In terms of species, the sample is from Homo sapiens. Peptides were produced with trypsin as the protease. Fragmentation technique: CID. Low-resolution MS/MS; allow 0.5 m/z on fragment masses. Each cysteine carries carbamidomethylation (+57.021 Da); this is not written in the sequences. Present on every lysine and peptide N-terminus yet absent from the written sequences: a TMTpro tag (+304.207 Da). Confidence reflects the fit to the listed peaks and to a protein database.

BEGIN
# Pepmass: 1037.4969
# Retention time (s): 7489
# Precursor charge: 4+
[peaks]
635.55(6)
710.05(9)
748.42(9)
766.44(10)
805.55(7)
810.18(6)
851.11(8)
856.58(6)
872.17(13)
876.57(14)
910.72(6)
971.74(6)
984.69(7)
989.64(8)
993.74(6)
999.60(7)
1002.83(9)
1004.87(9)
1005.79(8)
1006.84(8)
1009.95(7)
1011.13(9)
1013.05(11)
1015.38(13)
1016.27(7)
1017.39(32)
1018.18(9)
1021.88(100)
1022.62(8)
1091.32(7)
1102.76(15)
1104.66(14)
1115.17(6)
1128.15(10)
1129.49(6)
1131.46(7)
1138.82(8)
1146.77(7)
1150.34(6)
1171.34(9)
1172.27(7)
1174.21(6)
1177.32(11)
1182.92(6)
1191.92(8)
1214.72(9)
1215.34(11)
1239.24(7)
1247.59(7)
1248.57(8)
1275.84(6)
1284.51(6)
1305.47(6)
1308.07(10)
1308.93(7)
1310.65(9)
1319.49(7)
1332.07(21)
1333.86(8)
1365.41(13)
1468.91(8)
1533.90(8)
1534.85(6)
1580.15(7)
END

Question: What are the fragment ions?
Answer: b4 = 635.55, b12(2+) = 710.05, b5 = 748.42, y6 = 766.44, b6 = 805.55, y21(3+) = 872.17, b7 = 876.57, b8 = 989.64, y25(3+) = 1015.38, y18(2+) = 1102.76, b9 = 1104.66, b28(3+) or y29-18(3+) = 1128.15, y9 = 1146.77, y19(2+) = 1171.34, y20(2+) = 1214.72, y10 = 1247.59, y21(2+) = 1308.07, b22-18(2+) or b22-17(2+) = 1332.07, y22(2+) = 1365.41, b13 = 1533.90, b13+i = 1534.85

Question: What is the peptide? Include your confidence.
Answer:
  EGSGIGAIDSNLDWSHNFTNM[Oxidation]LGYTDHQFTELTR (99%)

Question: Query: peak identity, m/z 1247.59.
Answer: It is y10 at m/z 1247.59: the last 10 residues (TDHQFTELTR), charge 1+.